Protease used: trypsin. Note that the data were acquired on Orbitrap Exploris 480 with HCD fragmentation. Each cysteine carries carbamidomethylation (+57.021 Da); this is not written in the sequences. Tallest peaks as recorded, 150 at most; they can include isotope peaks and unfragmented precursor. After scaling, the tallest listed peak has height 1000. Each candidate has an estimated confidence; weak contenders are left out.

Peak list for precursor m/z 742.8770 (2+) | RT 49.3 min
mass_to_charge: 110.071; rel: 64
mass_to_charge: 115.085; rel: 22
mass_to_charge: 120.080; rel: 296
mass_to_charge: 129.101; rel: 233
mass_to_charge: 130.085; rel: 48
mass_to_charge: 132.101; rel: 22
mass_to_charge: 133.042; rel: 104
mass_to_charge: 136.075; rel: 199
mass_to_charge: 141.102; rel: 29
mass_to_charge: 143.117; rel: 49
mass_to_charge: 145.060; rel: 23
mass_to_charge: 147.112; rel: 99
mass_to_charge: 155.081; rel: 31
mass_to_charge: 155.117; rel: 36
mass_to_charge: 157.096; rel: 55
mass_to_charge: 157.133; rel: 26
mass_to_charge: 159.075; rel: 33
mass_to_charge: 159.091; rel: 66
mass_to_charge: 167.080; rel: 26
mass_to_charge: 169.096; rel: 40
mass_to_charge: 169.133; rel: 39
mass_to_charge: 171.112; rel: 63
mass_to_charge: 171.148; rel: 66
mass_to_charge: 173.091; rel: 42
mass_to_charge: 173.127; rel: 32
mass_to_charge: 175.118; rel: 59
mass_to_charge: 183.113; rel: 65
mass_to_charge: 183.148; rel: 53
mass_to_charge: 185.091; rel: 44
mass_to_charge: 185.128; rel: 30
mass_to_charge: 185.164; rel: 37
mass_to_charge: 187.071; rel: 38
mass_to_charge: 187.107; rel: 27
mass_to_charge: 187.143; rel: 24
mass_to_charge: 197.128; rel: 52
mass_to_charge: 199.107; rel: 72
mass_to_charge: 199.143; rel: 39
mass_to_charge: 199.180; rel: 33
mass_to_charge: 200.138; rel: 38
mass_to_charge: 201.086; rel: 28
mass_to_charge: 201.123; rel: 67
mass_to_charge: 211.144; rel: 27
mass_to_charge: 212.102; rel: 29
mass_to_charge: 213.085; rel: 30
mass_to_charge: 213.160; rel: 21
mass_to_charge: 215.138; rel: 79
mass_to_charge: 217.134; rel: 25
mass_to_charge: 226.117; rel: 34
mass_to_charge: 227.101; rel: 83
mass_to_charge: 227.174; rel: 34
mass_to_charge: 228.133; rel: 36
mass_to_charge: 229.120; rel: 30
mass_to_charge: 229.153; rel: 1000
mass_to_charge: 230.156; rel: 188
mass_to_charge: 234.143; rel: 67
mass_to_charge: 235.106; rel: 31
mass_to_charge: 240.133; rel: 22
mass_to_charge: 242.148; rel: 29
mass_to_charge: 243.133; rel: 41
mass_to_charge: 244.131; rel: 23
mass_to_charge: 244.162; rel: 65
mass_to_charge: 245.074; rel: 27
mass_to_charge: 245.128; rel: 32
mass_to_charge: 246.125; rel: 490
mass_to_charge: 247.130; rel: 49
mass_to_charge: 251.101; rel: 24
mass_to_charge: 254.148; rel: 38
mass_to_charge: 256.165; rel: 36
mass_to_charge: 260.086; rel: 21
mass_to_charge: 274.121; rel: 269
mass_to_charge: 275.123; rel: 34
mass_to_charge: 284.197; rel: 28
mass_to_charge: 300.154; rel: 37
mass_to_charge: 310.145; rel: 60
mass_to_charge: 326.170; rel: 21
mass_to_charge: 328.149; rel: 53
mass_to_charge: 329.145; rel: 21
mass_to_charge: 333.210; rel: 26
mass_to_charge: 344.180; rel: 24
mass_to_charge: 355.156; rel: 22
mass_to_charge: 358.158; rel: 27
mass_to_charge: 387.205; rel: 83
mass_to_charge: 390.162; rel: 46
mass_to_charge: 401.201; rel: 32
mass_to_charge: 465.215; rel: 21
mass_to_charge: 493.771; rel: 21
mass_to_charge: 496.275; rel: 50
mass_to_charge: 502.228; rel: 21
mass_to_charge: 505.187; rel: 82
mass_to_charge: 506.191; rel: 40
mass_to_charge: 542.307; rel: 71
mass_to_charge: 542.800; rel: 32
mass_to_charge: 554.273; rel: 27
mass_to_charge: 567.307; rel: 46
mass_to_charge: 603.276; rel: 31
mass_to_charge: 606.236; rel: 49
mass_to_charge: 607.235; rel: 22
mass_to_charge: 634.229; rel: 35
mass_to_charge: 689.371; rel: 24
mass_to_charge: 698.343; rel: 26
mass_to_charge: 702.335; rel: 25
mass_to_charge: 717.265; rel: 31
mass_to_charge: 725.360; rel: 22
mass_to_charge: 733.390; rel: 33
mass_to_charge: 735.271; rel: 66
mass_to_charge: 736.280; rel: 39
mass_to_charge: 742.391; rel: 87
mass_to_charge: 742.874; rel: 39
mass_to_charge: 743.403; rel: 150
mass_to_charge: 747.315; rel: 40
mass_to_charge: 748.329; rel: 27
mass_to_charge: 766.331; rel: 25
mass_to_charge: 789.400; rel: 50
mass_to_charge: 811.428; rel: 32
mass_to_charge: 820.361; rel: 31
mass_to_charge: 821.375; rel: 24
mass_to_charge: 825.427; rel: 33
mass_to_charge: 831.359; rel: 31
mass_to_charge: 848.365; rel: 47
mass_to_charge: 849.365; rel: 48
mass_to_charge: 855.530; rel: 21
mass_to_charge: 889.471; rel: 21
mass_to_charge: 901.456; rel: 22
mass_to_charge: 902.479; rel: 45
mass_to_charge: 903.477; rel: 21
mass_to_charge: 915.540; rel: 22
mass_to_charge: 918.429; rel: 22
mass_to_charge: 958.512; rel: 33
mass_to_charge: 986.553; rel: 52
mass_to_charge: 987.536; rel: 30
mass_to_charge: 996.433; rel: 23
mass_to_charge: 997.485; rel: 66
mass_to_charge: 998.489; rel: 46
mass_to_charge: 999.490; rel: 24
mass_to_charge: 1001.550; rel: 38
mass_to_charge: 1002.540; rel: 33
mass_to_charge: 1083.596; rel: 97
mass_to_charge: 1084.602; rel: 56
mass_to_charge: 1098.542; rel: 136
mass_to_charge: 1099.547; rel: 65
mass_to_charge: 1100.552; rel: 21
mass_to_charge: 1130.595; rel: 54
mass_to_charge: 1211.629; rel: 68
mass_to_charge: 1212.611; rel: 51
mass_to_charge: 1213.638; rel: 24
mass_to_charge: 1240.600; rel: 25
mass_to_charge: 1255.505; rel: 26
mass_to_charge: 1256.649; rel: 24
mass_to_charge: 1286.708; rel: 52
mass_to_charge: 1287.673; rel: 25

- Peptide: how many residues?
  The peptide is 13 residues long.

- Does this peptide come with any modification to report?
  Nope.

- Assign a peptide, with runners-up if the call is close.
  CLITGELMAYVSK
Conf.: 99%

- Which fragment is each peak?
  * 246.13 = a2
* 274.12 = b2
* 129.10 = y1-H2O
* 136.08 = imm. Y
* 1098.54 = y10
* 133.04 = a1
* 147.11 = y1
* 387.21 = b3
* 1211.63 = y11
* 234.14 = y2
* 997.49 = y9
* 1099.55 = y10 13C
* 496.28 = y4
* 247.13 = a2 13C
* 130.09 = y1-NH3
* 567.31 = y5
* 998.49 = y9 13C
* 742.87 = parent++
* 300.15 = internal GEL
* 275.12 = b2 13C
* 401.20 = internal ITGE
* 811.43 = y7
* 698.34 = y6
* 333.21 = y3
* 999.49 = y9 13C2
* 918.43 = b8
* 1100.55 = y10 13C2
* 465.22 = internal MAYV